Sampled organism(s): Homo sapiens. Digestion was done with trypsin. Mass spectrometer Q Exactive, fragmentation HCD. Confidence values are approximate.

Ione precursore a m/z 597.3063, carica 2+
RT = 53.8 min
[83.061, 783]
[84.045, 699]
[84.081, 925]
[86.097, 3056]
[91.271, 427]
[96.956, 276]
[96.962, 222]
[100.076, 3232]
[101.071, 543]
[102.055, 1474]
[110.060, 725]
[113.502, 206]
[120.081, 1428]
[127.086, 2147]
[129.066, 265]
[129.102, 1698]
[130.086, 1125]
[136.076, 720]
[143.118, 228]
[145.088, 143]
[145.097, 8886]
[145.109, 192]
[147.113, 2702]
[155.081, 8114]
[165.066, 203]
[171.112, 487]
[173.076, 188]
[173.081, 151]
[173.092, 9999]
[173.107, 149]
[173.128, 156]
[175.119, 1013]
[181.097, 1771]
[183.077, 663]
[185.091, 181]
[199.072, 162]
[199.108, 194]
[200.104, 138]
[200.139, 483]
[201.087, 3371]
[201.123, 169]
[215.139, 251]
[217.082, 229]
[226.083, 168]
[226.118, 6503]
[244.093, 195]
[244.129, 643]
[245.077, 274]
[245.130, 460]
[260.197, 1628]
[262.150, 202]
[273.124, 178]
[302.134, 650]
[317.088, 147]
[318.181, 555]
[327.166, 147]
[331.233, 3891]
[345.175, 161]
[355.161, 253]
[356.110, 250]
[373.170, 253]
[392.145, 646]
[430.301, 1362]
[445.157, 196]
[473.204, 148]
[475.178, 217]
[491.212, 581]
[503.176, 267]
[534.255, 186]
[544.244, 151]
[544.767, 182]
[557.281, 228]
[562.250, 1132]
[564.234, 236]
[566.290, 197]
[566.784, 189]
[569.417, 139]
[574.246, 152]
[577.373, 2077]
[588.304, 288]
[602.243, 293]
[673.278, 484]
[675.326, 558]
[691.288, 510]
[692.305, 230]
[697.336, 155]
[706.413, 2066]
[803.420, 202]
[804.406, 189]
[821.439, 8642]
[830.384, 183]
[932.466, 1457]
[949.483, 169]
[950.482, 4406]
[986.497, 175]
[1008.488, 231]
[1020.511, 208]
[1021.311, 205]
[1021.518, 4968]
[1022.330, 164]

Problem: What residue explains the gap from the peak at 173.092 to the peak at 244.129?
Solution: Between the peaks lies a gap of 71.037, matching alanine (A), for which the residue mass is 71.037.

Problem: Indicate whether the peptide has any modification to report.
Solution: Yes. Modification list: deamidation on N5.

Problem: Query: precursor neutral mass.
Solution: Result 1192.598 Da; calc: (m/z − 1.00728) × 2.

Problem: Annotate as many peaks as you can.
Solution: 147.113 y1, 260.197 y2, 331.233 y3, 430.301 y4, 577.373 y5, 706.413 y6, 821.439 y7, 950.482 y8, 1021.518 y9, 173.092 b2, 244.129 b3, 373.170 b4, 129.102 y1-18, 130.086 y1-17, 804.406 y7-17, 932.466 y8-18, 155.081 b2-18, 226.118 b3-18, 355.161 b4-18, 145.097 a2, 345.175 a4, 588.304 prec-18(2+), 143.118 VA-28 internal, 171.112 VA internal, 183.077 AE-18 internal, 201.087 AE internal, 217.082 EN[Deamidated]-28 internal, 245.077 EN[Deamidated] internal, 318.181 FVA internal, 392.145 N[Deamidated]EF internal, 445.157 AEN[Deamidated]E internal, 491.212 N[Deamidated]EFV internal, 84.045 imm(E-18), 84.081 imm(K-17), 86.097 imm(L/I), 102.055 imm(E), 120.081 imm(F)

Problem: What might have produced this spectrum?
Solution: TAAEN[Deamidated]EFVALK (0.99)

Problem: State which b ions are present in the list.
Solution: b2, b3 and b4.

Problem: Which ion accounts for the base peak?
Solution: Peak at m/z 173.092, assigned b2: the first 2 residues (TA), charge 1+.

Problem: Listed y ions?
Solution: y1, y2, y3, y4, y5, y6, y7, y8 and y9.